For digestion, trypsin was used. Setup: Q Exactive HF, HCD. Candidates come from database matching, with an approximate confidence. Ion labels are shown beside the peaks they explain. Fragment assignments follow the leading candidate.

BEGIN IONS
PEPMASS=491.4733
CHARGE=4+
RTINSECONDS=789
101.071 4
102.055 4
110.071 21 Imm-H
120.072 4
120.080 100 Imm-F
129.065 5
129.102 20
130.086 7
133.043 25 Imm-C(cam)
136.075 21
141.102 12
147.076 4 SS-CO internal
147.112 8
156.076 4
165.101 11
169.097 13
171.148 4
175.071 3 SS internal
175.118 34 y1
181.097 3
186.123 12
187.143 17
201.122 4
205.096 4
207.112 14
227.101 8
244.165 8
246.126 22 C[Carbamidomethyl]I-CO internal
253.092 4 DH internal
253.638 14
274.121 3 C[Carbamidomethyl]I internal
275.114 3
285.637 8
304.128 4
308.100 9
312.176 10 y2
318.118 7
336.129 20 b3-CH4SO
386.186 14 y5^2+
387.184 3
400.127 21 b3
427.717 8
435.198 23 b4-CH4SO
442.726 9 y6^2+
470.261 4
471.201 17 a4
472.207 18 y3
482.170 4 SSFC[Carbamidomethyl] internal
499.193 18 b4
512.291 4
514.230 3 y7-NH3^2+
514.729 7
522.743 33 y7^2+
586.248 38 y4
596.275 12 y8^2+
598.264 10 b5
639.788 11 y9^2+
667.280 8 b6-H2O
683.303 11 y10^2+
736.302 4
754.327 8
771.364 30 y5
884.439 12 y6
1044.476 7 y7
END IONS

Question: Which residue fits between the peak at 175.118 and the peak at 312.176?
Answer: They sit 137.058 apart, and that matches histidine (H) (residue mass 137.059).

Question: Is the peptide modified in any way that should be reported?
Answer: Yes, it is modified: oxidation on M1, carbamidomethylation on C9, carbamidomethylation on K11 and carbamidomethylation on C13.

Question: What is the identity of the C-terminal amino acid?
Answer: Arginine, written R.

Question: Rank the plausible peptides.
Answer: M[Oxidation]DHVVSSFC[Carbamidomethyl]IK[Carbamidomethyl]NC[Carbamidomethyl]HR [85%]